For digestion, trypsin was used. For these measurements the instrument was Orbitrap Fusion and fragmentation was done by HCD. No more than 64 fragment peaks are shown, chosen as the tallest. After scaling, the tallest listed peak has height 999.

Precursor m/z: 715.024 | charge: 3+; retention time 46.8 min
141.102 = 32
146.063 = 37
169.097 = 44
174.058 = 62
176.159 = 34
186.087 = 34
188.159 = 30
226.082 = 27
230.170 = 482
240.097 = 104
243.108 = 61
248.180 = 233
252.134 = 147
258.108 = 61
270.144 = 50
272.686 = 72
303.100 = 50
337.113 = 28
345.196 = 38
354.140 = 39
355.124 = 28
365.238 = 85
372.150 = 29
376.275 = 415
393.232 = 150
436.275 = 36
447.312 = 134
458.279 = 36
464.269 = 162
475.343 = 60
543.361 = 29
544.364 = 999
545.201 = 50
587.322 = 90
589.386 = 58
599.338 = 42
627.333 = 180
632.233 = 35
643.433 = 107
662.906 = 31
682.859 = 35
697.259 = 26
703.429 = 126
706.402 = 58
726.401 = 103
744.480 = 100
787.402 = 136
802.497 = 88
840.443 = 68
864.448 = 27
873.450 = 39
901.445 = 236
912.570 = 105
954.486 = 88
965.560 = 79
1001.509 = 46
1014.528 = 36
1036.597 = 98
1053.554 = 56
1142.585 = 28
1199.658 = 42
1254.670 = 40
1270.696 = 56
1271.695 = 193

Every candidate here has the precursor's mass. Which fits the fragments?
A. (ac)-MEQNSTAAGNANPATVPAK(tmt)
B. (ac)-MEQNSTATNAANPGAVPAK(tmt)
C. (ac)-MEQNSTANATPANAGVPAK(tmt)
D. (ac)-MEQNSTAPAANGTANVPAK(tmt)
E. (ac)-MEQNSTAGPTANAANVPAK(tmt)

A; (ac)-MEQNSTAAGNANPATVPAK(tmt).

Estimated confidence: 99%
Peak annotations:
146.063,a1
174.058,b1
230.170,tag ion
243.108,internal AGN
252.134,internal PAT-H2O
270.144,internal PAT
272.686,y3^2
303.100,b2
354.140,internal EQN-H2O
372.150,internal EQN
376.275,y1
447.312,y2
544.364,y3
545.201,b4
632.233,b5
643.433,y4
744.480,y5
912.570,y7
Probably mixed in: (tmt)-YAYVNNVK(tmt) (2+), giving b2 464.269, y2 475.343, y3 589.386, b3 627.333, y4 703.429, b4 726.401, y5 802.497, b5 840.443, b6 954.486, y6 965.560, y7 1036.597, b7 1053.554